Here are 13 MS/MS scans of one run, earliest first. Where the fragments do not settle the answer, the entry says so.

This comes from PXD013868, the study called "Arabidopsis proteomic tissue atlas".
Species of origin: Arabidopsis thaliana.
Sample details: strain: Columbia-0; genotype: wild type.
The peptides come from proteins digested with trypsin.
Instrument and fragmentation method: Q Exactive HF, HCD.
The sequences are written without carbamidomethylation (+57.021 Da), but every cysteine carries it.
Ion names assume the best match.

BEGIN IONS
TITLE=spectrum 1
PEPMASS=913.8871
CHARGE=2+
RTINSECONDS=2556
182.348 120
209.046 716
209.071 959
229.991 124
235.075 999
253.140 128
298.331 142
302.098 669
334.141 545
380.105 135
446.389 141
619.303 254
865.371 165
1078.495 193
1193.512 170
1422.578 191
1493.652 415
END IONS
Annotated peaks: y5+ (619.303), y10+ (1078.495), y11+ (1193.512), y13+ (1422.578), y14+ (1493.652), b2+ (235.075), b3+ (334.141)
Hits:
- SM(ox)VADNDSGESVESEVR | 0.90
Modifications: oxidation on M2 | Precursor error: -2.2 ppm

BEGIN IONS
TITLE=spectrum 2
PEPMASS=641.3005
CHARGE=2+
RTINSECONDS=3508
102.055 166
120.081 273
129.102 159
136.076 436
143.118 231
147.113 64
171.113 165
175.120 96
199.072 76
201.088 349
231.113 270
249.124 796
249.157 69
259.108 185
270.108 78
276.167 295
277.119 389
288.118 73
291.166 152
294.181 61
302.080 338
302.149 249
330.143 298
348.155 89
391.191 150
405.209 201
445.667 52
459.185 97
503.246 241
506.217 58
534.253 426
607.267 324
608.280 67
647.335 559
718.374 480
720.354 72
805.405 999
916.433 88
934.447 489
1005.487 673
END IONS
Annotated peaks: y1+ (175.120), y2+ (276.167), y3+ (405.209), y4+ (534.253), y5+ (647.335), y6+ (718.374), y7+ (805.405), y8+ (934.447), y9+ (1005.487), y9++ (503.246), b2+ (277.119), b3+ (348.155), y8-H2O+ (916.433), b2-H2O+ (259.108), b3-H2O+ (330.143), b4-H2O+ (459.185), a1+ (102.055), a2+ (249.124), internal AE (201.088), internal AES-H2O (270.108), internal AES (288.118), imm. F (120.081)
Hits:
- EFAESALEETR | 0.99
Modifications: none | Precursor error: -1.6 ppm

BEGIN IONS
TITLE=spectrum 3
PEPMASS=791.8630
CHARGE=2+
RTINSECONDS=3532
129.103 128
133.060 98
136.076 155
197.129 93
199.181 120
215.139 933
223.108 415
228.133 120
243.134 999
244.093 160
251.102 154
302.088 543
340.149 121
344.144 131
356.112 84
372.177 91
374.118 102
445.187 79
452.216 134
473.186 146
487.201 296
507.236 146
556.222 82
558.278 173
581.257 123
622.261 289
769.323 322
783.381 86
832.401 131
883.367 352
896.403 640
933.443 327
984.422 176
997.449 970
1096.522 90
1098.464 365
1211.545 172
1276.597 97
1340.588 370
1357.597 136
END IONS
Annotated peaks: y4+ (452.216), y5+ (581.257), y8+ (896.403), y9+ (997.449), y10+ (1096.522), y11+ (1211.545), y12+ (1340.588), b2+ (243.134), b3+ (372.177), b4+ (487.201), y1-H2O+ (129.103), y8-CH4SO+ (832.401), y12-CH4SO+ (1276.597), a2+ (215.139), internal EDV (344.144), internal EED (374.118), internal EEDV (473.186)
Hits:
- IEEDVTSEVEM(ox)ASK | 0.99
Modifications: oxidation on M11 | Precursor error: +2.2 ppm

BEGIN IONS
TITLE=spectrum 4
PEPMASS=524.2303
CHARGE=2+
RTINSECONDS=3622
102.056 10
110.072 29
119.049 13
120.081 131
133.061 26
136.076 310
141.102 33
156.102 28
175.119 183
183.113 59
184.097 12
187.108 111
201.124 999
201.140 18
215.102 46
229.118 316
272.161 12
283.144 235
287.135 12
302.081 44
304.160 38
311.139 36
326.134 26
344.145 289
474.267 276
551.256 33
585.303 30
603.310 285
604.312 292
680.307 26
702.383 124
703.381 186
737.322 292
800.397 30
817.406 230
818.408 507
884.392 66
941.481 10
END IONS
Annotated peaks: y1+ (175.119), y4+ (551.256), y5+ (680.307), y6+ (737.322), y7+ (884.392), b2+ (311.139), a2+ (283.144), imm. E (102.056), imm. F (120.081), imm. Y (136.076)
Hits:
- YFGENFDR | 0.99
Modifications: none | Precursor error: +0.3 ppm

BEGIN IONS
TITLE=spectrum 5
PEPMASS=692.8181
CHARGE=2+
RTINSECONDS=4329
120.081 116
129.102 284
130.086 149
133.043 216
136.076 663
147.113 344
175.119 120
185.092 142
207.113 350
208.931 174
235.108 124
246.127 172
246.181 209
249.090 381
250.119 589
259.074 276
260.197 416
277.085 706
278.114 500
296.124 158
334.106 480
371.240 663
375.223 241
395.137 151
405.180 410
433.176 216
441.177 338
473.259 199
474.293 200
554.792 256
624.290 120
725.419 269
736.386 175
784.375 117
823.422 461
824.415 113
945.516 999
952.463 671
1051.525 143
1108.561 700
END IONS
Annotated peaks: y1+ (147.113), y2+ (260.197), y3+ (375.223), y4+ (474.293), y6+ (736.386), y7+ (823.422), y8+ (952.463), y9+ (1051.525), y10+ (1108.561), b2+ (277.085), b3+ (334.106), b4+ (433.176), y1-H2O+ (129.102), y1-NH3+ (130.086), b2-H2O+ (259.074), a2+ (249.090), a4+ (405.180), internal SF-CO (207.113), internal SF (235.108), imm. F (120.081)
Hits:
- M(ox)EGVESFDVDIK | 0.99
Modifications: oxidation on M1 | Precursor error: -0.8 ppm

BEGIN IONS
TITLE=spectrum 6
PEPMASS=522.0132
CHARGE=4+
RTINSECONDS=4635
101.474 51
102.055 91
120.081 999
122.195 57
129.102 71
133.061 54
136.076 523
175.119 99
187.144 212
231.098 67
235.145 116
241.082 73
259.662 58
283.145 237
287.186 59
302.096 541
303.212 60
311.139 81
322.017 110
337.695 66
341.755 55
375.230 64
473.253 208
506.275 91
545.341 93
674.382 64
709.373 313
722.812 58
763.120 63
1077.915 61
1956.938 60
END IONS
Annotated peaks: y1+ (175.119), y2+ (303.212), y4+ (545.341), y5+ (674.382), y5++ (337.695), y11++ (709.373), y11+++ (473.253), y12+++ (506.275), b2-H2O+ (241.082), a1+ (102.055), a2+ (231.098), internal FY-CO (283.145), internal FY (311.139), imm. F (120.081), imm. Y (136.076)
Hits:
- EEFYVPRDEVFEEIKR | 0.90
Modifications: none | Precursor error: +1.1 ppm

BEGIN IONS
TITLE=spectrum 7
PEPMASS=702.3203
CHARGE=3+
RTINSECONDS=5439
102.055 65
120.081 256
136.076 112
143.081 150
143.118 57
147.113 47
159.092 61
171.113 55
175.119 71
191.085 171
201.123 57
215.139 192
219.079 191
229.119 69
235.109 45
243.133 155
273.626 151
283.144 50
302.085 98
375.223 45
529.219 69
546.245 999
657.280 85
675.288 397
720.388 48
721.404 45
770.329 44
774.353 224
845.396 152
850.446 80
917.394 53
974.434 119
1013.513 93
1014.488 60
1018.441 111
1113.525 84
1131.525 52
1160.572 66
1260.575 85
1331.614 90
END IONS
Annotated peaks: y1+ (175.119), y4+ (546.245), y4++ (273.626), y5+ (675.288), y6+ (774.353), y7+ (845.396), y8+ (974.434), b2+ (219.079), b6+ (770.329), b7+ (917.394), b8+ (1018.441), b9+ (1131.525), b10+ (1260.575), b11+ (1331.614), y4-NH3+ (529.219), y5-H2O+ (657.280), b9-H2O+ (1113.525), a2+ (191.085), internal AV-CO (143.118), internal AV (171.113), internal VE-CO (201.123), internal TI (215.139), internal VE (229.119), internal IE (243.133), imm. E (102.055), imm. F (120.081), imm. W (159.092)
Hits:
- SMVWEHFTIEAVEPNCR | 0.90
Modifications: only the fixed ones | Precursor error: -5.5 ppm

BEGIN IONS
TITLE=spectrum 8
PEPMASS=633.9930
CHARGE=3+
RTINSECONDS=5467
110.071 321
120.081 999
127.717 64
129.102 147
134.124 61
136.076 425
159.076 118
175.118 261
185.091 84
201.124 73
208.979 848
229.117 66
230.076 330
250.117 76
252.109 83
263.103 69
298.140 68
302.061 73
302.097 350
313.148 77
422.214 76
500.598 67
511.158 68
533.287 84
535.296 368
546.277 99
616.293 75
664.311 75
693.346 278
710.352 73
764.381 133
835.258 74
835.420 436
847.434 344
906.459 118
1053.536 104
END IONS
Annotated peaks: y1+ (175.118), y4+ (546.277), y5+ (693.346), y6+ (764.381), y7+ (835.420), y8+ (906.459), b2+ (252.109), b4+ (422.214), b5+ (535.296), b8+ (847.434), internal PS (185.091), internal PSQ (313.148), imm. H (110.071), imm. F (120.081)
Hits:
- HNIGLPSQFAAAFSFHR | 0.99
Modifications: none | Precursor error: +1.7 ppm

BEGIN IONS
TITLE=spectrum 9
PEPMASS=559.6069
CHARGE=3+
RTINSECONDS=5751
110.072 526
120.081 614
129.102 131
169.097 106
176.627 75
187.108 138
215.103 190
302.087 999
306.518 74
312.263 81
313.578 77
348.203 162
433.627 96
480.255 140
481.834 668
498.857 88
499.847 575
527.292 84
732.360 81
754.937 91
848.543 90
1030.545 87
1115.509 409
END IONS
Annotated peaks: y4+ (480.255), y9+ (1115.509), b2+ (215.103), a2+ (187.108), internal PLH (348.203), imm. H (110.072), imm. F (120.081)
Hits:
- VDPLHPDFFEFTGR | 0.60

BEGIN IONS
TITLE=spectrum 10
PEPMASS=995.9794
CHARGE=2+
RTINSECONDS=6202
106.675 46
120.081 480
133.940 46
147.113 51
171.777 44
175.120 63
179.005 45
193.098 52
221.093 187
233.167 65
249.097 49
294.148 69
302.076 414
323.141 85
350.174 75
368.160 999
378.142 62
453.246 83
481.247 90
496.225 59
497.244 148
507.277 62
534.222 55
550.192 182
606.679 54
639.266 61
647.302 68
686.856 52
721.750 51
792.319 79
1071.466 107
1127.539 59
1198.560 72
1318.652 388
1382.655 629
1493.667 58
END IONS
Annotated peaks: y1+ (147.113), y2+ (294.148), y5+ (639.266), y9+ (1071.466), y12+ (1382.655), b2+ (221.093), b3+ (368.160), b4+ (481.247), y12-CH4SO+ (1318.652), a2+ (193.098), imm. F (120.081)
Hits:
- GYFIQPTIFADVTEDM(ox)K | 0.99
Modifications: oxidation on M16 | Precursor error: +2.4 ppm | Protein match: Aldehyde dehydrogenase family 2 member C4 (ALDH2C4, Q56YU0)

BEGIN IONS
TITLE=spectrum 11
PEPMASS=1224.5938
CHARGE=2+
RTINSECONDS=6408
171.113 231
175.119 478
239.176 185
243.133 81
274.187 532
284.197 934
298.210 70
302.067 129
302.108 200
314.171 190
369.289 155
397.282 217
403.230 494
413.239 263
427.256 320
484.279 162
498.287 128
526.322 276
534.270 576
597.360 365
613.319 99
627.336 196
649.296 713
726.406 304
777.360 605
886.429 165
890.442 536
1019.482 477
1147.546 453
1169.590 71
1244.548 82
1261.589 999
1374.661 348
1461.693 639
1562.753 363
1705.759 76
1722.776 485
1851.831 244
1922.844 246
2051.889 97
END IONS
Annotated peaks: y1+ (175.119), y2+ (274.187), y3+ (403.230), y4+ (534.270), y5+ (649.296), y6+ (777.360), y7+ (890.442), y8+ (1019.482), y9+ (1147.546), y10+ (1261.589), y11+ (1374.661), y12+ (1461.693), y13+ (1562.753), y14+ (1722.776), y15+ (1851.831), y16+ (1922.844), y17+ (2051.889), b2+ (171.113), b3+ (284.197), b4+ (397.282), b5+ (526.322), b6+ (597.360), b7+ (726.406), b8+ (886.429), y10-NH3+ (1244.548), y14-NH3+ (1705.759), b11-H2O+ (1169.590), a4+ (369.289), internal LE (243.133), internal ALL (298.210), internal LEA (314.171), internal ALLE (427.256)
Hits:
- VALLEAECTSLNQELQDMEVR | 0.99
Modifications: only the fixed ones | Precursor error: +2.4 ppm

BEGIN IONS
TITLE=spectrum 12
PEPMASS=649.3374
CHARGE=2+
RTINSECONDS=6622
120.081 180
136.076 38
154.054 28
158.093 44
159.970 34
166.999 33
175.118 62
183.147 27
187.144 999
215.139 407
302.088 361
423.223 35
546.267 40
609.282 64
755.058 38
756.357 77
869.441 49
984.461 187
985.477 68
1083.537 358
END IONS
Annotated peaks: y3+ (423.223), y5+ (609.282), y6+ (756.357), y7+ (869.441), y8+ (984.461), y9+ (1083.537), b2+ (215.139), a2+ (187.144), imm. F (120.081)
Hits:
- TIVDLFADEFK | 0.99
Modifications: none | Precursor error: +0.1 ppm

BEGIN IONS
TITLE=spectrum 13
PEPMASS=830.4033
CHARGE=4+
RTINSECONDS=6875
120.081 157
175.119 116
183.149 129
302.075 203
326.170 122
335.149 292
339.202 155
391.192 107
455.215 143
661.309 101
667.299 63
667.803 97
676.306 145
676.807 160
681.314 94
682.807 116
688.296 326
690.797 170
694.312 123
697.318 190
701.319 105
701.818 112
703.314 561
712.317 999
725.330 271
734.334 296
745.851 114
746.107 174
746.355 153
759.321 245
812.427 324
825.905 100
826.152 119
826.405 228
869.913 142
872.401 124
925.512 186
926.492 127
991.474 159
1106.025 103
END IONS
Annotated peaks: y1+ (175.119), y2+ (335.149), y5+ (688.296), y6+ (759.321), y7+ (872.401), y12++ (701.319), y14++ (826.405), y15++ (869.913), y19++ (1106.025), y26++++ (745.851), b3+ (339.202), b9-H2O+ (991.474), precursor-H2O++++ (825.905), precursor-NH3++++ (826.152), internal PLD (326.170), y12++ isotope (701.818), y26++++ isotope (746.107), y26++++ 2nd isotope (746.355)
Hits:
- QPLPLDDETVMVEISHLGQVNMLATHDCR | 0.90
Modifications: only the fixed ones | Precursor error: -0.1 ppm